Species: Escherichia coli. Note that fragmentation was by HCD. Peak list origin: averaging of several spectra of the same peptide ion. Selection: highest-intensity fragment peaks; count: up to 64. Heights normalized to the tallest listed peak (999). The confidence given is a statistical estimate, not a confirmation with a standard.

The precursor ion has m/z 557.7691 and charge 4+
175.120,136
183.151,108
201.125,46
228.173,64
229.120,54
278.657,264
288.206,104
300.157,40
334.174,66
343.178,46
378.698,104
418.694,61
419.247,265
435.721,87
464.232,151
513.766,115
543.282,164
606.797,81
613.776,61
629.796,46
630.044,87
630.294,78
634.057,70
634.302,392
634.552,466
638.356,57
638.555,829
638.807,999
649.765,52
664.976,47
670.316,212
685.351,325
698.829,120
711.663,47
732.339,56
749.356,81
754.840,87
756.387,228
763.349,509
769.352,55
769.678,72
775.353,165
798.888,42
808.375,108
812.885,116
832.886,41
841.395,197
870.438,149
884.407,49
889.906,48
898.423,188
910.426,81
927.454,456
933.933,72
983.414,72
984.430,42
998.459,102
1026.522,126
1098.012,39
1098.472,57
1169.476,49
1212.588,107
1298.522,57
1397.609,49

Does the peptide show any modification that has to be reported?
Yes, the peptide carries carbamidomethylation on C5.

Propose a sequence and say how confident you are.
1) VEADC(cam)RATLGEVGNAEHMLR (0.99)

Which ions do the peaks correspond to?
175.120  y(1)
288.206  y(2)
419.247  y(3)
278.657  y(4)^2
685.351  y(5)
343.178  y(5)^2
756.387  y(6)
378.698  y(6)^2
870.438  y(7)
435.721  y(7)^2
927.454  y(8)
464.232  y(8)^2
1026.522  y(9)
513.766  y(9)^2
1212.588  y(11)
606.797  y(11)^2
229.120  b(2)
300.157  b(3)
334.174  y(5)-H2O^2
910.426  y(8)-NH3
201.125  a(2)

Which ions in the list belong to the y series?
y1, y2, y3, y4, y5, y6, y7, y8, y9 and y11.

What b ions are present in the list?
b2 and b3.

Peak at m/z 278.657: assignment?
m/z 278.657 is identified as y(4)^2, representing the last 4 residues (HMLR), charge 2+.